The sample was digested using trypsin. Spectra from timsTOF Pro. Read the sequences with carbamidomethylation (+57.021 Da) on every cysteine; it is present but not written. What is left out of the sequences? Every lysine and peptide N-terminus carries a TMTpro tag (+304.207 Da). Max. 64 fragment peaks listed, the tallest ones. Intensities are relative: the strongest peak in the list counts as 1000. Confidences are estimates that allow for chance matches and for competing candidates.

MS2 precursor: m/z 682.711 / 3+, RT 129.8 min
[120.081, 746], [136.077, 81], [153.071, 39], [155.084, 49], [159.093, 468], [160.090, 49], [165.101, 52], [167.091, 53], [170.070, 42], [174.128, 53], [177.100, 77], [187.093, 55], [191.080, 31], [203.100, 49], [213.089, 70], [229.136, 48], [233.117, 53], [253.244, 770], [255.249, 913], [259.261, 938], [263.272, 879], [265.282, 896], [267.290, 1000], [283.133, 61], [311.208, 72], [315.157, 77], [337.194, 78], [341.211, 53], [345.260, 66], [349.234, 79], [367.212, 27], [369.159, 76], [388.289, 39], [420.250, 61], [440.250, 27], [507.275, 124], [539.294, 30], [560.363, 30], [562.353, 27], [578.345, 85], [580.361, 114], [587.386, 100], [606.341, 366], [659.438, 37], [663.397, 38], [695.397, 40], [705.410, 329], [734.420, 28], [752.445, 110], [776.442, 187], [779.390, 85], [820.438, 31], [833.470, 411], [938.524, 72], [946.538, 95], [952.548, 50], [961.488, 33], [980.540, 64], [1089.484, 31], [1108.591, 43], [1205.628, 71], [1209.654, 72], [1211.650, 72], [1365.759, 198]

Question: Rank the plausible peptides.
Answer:
1. DSVVAGFQWATKE (confidence 0.99)

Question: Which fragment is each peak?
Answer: 120.081: imm(F), 159.093: imm(W), 833.470: b6, 606.341: b3, 705.410: b4, 776.442: b5, 507.275: b2, 580.361: y2, 752.445: y4, 578.345: a3, 938.524: y5, 980.540: b7, 341.211: y3²⁺, 1108.591: b8, 663.397: y3-H2O, 562.353: y2-H2O

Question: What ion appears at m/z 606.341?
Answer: The peak at m/z 606.341 is assigned to b3, which represents the first 3 residues (DSV), charge 1+.